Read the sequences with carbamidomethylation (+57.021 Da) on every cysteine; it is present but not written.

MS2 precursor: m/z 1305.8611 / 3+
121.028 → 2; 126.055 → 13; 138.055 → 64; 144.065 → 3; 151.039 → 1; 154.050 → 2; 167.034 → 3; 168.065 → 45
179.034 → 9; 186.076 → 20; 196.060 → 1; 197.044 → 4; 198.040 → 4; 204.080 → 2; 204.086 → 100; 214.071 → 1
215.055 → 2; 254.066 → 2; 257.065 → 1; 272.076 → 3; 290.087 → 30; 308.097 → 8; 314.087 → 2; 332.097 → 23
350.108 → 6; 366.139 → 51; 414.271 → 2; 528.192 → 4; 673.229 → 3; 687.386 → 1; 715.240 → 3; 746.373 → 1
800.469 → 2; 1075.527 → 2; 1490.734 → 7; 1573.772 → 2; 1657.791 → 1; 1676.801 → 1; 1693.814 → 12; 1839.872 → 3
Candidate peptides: {"N[Glycan:HexNAc5Hex4Fuc1NeuGc2]STLCDLCIGPLK with an M+1 precursor": 0.90}
Mods: an N-glycan of composition HexNAc5Hex4Fuc1NeuGc2 on N1
Calculated monoisotopic mass: 3913.5736 Da
Intensity explained: 79%
Bonds covered: 4 of 12
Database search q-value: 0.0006
Precursor neutral mass: 3914.561 Da (M+1 peak)
Order not fixed by the main ion series: N1-L4, C5-D6, C8-I9, G10-K13
Fragment assignments: HexNAc fragment 138.06, HexNAc fragment 144.07, HexNAc-2H2O 168.07, HexNAc-H2O 186.08, HexNAc 204.09, NeuGc-H2O 290.09, NeuGc 308.10, HexHexNAc 366.14, y4+ 414.27, Hex2HexNAc 528.19, y6+ 687.39, y7+ 800.47, y9+ 1075.53, Y0+ 1490.73, Y1+ 1693.81, Y1+Fuc+ 1839.87

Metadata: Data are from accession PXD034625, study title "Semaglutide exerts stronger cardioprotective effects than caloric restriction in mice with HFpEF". Sample: Mus musculus. Conditions of this sample: material: blood plasma. Proteins were cut into peptides with trypsin. These are HCD spectra.